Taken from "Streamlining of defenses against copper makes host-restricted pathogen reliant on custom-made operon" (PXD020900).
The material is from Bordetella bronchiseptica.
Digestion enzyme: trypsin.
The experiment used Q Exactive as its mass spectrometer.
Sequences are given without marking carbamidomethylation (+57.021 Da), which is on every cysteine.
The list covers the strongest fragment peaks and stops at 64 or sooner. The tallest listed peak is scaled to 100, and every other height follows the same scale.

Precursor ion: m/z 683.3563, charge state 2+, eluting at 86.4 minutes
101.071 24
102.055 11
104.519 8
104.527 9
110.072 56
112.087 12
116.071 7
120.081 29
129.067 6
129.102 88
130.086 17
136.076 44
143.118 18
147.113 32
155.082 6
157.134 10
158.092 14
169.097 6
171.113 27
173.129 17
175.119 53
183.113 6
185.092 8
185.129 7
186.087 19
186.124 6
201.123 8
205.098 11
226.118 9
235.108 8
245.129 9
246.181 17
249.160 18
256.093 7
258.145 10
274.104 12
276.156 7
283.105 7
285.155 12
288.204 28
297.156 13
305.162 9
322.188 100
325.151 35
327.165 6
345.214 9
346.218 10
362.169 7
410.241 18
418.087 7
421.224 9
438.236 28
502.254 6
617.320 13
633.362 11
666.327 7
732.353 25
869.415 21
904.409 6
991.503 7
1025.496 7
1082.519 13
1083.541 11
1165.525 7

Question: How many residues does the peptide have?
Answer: 13 residues.

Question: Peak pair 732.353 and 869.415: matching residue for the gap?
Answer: A residue mass of 137.059, that of histidine (H), matches the observed gap of 137.062.

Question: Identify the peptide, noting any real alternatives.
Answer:
1) VALGGVHDEAEIR (99%)

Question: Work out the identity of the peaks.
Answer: immonium E at 102.06, immonium H at 110.07, immonium R-NH3 at 112.09, a2 at 143.12, y1-NH3 at 158.09, b2 at 171.11, y1 at 175.12, y2 at 288.20, y5 at 617.32, y6 at 732.35, y7 at 869.42, y9 at 1025.50, y10 at 1082.52